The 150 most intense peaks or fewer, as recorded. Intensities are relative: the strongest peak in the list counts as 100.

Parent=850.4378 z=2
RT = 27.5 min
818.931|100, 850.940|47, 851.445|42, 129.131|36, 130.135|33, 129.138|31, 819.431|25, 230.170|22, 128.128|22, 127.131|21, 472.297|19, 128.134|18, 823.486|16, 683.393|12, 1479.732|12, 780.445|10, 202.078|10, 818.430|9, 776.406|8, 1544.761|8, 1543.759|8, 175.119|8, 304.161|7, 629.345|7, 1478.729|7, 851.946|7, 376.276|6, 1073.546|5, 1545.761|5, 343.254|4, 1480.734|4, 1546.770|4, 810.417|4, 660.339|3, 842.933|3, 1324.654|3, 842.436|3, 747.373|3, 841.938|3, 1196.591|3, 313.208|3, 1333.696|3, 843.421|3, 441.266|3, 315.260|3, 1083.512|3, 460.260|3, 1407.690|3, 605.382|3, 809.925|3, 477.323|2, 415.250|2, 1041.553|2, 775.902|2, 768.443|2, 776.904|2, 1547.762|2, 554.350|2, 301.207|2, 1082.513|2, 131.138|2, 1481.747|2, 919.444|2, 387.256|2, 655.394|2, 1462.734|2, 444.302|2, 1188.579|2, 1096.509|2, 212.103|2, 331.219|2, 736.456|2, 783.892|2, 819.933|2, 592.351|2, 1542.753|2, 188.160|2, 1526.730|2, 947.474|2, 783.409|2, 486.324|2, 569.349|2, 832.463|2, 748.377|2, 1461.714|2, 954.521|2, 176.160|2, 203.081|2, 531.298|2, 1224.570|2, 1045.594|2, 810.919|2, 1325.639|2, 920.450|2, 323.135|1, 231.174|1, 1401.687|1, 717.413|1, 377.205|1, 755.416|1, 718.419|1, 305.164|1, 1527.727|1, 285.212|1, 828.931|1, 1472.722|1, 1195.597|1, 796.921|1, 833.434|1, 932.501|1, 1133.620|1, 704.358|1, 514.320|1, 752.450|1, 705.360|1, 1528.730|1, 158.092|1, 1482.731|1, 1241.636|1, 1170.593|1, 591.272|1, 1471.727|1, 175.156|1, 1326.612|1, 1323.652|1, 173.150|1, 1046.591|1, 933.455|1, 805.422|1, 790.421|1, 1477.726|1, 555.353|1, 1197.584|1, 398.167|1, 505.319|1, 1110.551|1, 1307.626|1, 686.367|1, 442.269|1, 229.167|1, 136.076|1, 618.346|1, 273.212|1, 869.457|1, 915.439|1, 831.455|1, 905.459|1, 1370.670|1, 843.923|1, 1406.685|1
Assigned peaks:
mz,ion
175.119,y1
304.161,y2
591.272,y5
704.358,y6
919.444,y8
1082.513,y9
1195.597,y10
1323.652,y11
377.205,b1
618.346,b3
158.092,y1-NH3
441.266,b2-CH4SO
554.350,b3-CH4SO
717.413,b4-CH4SO
831.455,b5-CH4SO
932.501,b6-CH4SO
1045.594,b7-CH4SO
818.430,prec-CH4SO++
136.076,imm Y
230.170,tag ion
127.131,reporter ion
128.128,reporter ion
128.134,reporter ion
129.131,reporter ion
129.138,reporter ion
130.135,reporter ion
131.138,reporter ion
231.174,tag ion iso1
305.164,y2 iso1
442.269,b2-CH4SO iso1
555.353,b3-CH4SO iso1
920.450,y8 iso1
1046.591,b7-CH4SO iso1
1083.512,y9 iso1
Top candidate: (+229.16)-M(+15.99)QLYNTLSAEER (confidence 0.80); else something else (confidence 0.20)

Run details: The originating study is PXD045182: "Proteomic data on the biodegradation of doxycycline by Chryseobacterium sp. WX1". This sample is of Chryseobacterium sp. P567 origin. The peptides come from proteins digested with trypsin. How were the spectra acquired? On Orbitrap Exploris 480, using HCD.